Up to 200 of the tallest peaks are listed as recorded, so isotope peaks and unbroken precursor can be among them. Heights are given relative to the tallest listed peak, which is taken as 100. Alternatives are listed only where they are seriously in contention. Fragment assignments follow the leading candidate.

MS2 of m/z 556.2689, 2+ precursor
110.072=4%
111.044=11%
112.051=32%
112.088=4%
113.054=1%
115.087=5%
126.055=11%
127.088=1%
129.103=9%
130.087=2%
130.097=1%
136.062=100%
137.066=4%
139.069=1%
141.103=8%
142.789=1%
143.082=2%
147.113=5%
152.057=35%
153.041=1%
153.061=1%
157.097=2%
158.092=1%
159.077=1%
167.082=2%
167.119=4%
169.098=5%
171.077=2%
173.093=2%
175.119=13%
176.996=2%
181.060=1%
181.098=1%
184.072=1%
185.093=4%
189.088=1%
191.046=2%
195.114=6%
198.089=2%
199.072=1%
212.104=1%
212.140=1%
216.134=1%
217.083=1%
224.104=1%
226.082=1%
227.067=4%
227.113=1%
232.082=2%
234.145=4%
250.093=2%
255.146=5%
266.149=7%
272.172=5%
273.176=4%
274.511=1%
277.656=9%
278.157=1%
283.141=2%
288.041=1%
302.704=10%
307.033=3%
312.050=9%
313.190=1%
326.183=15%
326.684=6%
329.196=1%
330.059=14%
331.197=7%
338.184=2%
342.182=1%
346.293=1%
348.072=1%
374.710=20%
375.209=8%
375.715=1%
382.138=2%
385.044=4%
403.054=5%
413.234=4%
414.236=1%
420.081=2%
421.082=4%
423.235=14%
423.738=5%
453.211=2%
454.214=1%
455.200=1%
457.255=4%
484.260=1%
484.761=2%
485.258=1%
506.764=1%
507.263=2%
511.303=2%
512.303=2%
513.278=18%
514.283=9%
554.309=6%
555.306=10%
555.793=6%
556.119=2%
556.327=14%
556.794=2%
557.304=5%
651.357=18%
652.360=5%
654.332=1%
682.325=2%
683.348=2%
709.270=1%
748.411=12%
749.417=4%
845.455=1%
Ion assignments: 175.119 is y1 +R | 457.255 is y4 +PGQ | 554.309 is y5 +P | 277.656 is y5^2+ | 651.357 is y6 +P | 326.183 is y6^2+ | 748.411 is y7 +P | 374.710 is y7^2+ | 423.235 is y8^2+ +P | 158.092 is y1-NH3 | 169.098 is b2-H3PO4 | 266.149 is b3-H3PO4 | 283.141 is PGQ internal | 112.088 is R-NH3 immonium | 278.157 is y5^2+ 13C | 326.684 is y6^2+ 13C | 375.209 is y7^2+ 13C | 423.738 is y8^2+ 13C | 652.360 is y6 13C | 749.417 is y7 13C
Possible sequences:
1) S(ph)VPPPPPGQR - confident, 99%
Elemental formula: C46H75N14O16P
Monoisotopic mass: 1110.5223 Da
Error: +0.8 ppm
Matched intensity: 25%
Source protein: Mid2 domain-containing protein (NCU02745, V5IPM7)
Taxon: Neurospora crassa
Observed mass: 1110.523 Da
Residues the ladder does not order: S1-V2, P7-Q9

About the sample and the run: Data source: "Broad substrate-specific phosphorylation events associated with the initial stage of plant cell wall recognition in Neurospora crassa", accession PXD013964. Taxonomy: Neurospora crassa. Peptides were produced with trypsin as the protease. The experiment used Q Exactive as its mass spectrometer.